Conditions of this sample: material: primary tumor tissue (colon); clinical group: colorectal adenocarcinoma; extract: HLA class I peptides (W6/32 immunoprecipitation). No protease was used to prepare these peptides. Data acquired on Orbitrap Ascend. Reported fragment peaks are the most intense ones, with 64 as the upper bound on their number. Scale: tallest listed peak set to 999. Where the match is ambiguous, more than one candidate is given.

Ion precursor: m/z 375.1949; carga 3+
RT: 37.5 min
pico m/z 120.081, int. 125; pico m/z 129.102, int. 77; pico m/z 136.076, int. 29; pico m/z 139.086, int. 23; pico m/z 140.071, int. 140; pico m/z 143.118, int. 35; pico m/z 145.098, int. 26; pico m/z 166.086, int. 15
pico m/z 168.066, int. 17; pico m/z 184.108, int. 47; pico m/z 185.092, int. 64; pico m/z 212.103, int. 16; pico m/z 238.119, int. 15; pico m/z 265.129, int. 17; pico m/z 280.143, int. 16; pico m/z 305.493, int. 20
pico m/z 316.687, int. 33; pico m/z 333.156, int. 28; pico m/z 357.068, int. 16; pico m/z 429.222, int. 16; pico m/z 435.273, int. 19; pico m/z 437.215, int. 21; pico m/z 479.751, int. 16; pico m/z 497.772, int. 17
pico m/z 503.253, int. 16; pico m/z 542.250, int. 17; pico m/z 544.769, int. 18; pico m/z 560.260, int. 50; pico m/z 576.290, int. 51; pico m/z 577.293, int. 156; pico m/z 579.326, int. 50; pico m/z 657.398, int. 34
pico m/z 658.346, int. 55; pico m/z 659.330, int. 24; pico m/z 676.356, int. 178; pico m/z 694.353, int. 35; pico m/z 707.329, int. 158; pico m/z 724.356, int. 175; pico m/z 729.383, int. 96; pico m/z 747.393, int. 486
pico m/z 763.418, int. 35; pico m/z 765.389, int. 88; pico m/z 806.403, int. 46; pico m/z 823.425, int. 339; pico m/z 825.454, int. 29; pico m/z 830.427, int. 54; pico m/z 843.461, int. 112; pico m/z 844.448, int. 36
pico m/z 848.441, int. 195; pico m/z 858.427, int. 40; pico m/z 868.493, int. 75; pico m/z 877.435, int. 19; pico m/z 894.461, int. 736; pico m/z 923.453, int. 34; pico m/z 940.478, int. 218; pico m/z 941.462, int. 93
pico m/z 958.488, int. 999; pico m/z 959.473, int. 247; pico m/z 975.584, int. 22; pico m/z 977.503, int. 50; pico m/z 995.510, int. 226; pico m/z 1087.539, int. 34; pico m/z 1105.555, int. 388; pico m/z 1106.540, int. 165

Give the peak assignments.
y1+ +F 166.086, y3+ +RD 437.215, y5+ +MR 724.356, y6+ +V 823.425, y7+ +A 894.461, y8+ +T 995.510, b7+ 843.461, b8+ +D 958.488, b8++ 479.751, y4-NH3+ 576.290, y5-NH3+ 707.329, y6-NH3+ 806.403, y7-NH3+ 877.435, y8-H2O+ 977.503, b2-H2O+ 212.103, b7-H2O+ 825.454, b8-H2O+ 940.478, b8-NH3+ 941.462, immonium F 120.081

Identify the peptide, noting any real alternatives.
QTAVMRRDF
Estimated probability: 0.99

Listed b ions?
b7 and b8.